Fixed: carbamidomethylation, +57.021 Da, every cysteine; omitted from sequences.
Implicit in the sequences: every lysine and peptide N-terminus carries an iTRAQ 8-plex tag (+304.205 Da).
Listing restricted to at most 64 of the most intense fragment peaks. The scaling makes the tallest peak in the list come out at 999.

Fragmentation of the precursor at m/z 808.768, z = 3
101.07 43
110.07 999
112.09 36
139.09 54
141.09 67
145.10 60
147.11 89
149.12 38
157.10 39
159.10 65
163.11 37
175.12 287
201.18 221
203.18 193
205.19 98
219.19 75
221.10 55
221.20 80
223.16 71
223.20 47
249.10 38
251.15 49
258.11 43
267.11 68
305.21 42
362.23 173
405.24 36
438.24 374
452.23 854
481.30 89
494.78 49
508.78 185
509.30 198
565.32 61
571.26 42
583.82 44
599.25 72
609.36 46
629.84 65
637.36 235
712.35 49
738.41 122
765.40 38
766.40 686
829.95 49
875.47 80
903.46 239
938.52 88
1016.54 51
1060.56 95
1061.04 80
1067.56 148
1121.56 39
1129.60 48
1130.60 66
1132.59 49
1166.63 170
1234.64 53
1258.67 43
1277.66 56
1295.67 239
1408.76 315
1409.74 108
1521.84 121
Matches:
1) GFQEHIIEVEESKDR (near certain, 99%)
PTMs: only the fixed ones
Chemical formula: C92[13C]14H170N28[15N]2O34
Theoretical neutral mass: 2423.2906 Da
Matched intensity: 71%
Bonds covered: 12 of 14
Precursor neutral mass: 2423.282 Da
Marked peaks:
101.07 43 immonium Q
110.07 999 immonium H
112.09 36 immonium R-NH3
139.09 54 ?
141.09 67 ?
145.10 60 ?
147.11 89 ?
149.12 38 ?
157.10 39 ?
159.10 65 ?
163.11 37 ?
175.12 287 y1
201.18 221 ?
203.18 193 ?
205.19 98 ?
219.19 75 ?
221.10 55 ?
221.20 80 ?
223.16 71 int(HI-CO)
223.20 47 ?
249.10 38 int(EH-H2O)
251.15 49 int(HI)
258.11 43 int(QE)
267.11 68 int(EH)
305.21 42 ?
362.23 173 b1
405.24 36 y4++
438.24 374 ?
452.23 854 b5++
481.30 89 a2
494.78 49 ?
508.78 185 b6++
509.30 198 b2
565.32 61 b7++
571.26 42 ?
583.82 44 y7++
599.25 72 ?
609.36 46 a3
629.84 65 b8++
637.36 235 b3
712.35 49 ?
738.41 122 a4
765.40 38 ?
766.40 686 b4
829.95 49 y11++
875.47 80 a5
903.46 239 b5
938.52 88 y5
1016.54 51 b6
1060.56 95 ?
1061.04 80 ?
1067.56 148 y6
1121.56 39 ?
1129.60 48 ?
1130.60 66 ?
1132.59 49 ?
1166.63 170 y7
1234.64 53 ?
1258.67 43 b8
1277.66 56 y8-H2O
1295.67 239 y8
1408.76 315 y9
1409.74 108 ?
1521.84 121 y10

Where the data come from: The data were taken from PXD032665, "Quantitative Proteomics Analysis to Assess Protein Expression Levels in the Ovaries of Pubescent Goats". The sample was obtained from Capra hircus. Recorded for this sample: strain: Anhui white goat; material: ovary; itraq mix: prepubertal and pubertal ovaries. The protein sample was treated with trypsin for digestion. Instrument = Q Exactive HF.